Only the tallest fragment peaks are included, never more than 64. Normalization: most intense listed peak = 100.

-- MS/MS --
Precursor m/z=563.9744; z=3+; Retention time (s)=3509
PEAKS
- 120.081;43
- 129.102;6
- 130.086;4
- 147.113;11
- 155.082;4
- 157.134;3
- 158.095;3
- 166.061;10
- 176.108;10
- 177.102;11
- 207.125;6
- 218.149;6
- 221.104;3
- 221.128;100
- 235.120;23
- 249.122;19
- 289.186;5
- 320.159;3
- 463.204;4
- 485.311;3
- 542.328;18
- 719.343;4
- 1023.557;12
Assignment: TFAIPHGGGGPGVGPVAAK [0.90]
Modifications: none
Theoretical neutral mass: 1688.8998 Da
Precursor error: +0.9 ppm
Share of listed intensity explained: 86%
Cleavages seen: 8 of 18
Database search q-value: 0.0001
From protein: Glycine dehydrogenase (decarboxylating) (gcvP, A0A147EZP8)
Protein positions: 715-733
Peak identities: {"y1": 147.11, "y2": 218.15, "y3": 289.19, "y5": 485.31, "y6": 542.33, "y13": 1023.56, "b2": 249.12, "b3": 320.16, "y1-H2O": 129.10, "y1-NH3": 130.09, "a2": 221.13, "GP internal": 155.08, "PH-CO internal": 207.13, "PH internal": 235.12, "PHGGGG internal": 463.20, "Imm-F": 120.08}

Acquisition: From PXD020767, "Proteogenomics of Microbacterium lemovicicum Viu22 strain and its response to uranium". The analysed material came from Microbacterium sp. LEw-1055. Sample details: strain: Viu22. The peptides come from proteins digested with trypsin. Instrument = Q Exactive HF.